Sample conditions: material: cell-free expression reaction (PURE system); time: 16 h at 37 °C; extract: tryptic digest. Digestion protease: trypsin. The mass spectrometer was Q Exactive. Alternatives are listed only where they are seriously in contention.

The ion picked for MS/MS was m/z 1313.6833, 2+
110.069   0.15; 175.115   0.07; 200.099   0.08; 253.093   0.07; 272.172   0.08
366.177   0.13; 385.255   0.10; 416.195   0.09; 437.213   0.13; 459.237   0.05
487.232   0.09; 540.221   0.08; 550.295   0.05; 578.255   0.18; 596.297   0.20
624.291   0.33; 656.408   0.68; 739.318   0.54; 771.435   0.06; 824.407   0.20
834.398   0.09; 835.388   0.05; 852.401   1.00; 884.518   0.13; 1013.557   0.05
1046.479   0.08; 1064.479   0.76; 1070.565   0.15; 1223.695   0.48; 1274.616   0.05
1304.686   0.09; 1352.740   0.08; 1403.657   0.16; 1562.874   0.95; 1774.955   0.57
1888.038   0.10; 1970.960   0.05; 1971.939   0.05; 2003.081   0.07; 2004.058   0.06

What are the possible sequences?
AQCLAHDLPDPLEPLEIDGTLLPR - 99%

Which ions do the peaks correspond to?
110.069 = immonium H | 253.093 = HD internal | 272.172 = y(2) | 366.177 = HDL internal | 385.255 = y(3) | 416.195 = b(4) | 437.213 = LAHD internal | 459.237 = a(5) | 487.232 = b(5) | 596.297 = a(6) | 624.291 = b(6) | 656.408 = y(6) | 739.318 = b(7) | 771.435 = y(7) | 824.407 = a(8) | 834.398 = b(8)-H2O | 852.401 = b(8) | 884.518 = y(8) | 1013.557 = y(9) | 1046.479 = b(10)-H2O | 1064.479 = b(10) | 1070.565 = y(19)^2 | 1223.695 = y(11) | 1274.616 = b(12) | 1352.740 = y(12) | 1403.657 = b(13) | 1562.874 = y(14) | 1774.955 = y(16) | 1888.038 = y(17) | 1970.960 = b(18) | 2003.081 = y(18)

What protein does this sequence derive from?
Glycerol-3-phosphate acyltransferase (plsB, P58130, Escherichia coli), residues 58 to 81.

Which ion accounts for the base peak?
The peak at m/z 852.401 is the ion b(8), which here means the first 8 residues (AQCLAHDL), charge 1+.